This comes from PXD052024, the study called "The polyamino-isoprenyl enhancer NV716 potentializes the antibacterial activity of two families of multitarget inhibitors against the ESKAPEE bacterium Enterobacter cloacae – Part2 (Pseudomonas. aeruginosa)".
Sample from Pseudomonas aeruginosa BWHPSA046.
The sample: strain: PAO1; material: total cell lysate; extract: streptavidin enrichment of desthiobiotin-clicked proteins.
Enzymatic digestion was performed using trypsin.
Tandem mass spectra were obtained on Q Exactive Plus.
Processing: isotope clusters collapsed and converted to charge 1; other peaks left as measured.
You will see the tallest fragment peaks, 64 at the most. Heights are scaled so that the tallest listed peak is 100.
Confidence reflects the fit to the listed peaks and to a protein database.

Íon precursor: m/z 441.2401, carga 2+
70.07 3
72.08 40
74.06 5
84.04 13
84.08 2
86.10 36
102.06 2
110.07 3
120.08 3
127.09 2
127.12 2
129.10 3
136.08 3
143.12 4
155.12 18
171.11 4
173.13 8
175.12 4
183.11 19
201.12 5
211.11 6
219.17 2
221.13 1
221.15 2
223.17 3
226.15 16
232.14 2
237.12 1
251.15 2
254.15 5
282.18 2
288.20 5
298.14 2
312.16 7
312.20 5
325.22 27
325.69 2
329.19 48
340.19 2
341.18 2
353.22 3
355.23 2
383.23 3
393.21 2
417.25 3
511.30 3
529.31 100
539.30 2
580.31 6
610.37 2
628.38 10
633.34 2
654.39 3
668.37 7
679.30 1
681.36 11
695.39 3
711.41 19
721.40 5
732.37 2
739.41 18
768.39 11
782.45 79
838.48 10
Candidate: LSTYELR
Assignment confidence: firm, 99%
Chemical formula: C39H64N10O13
Calculated mass: 880.4654 Da
Matched intensity: 21%
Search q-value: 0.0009
Neutral mass: 880.466 Da
Residues whose order the peaks leave open: none
Labelled peaks: y1+ 175.12, y2+ 288.20, y3+ 417.25, y4+ 580.31, y5+ 681.36, y5++ 341.18, y6+ 768.39, b2+ 201.12, b2-H2O+ 183.11, a2+ 173.13, imm(T) 74.06, imm(E-H2O) 84.04, imm(L/I) 86.10, imm(E) 102.06, imm(Y) 136.08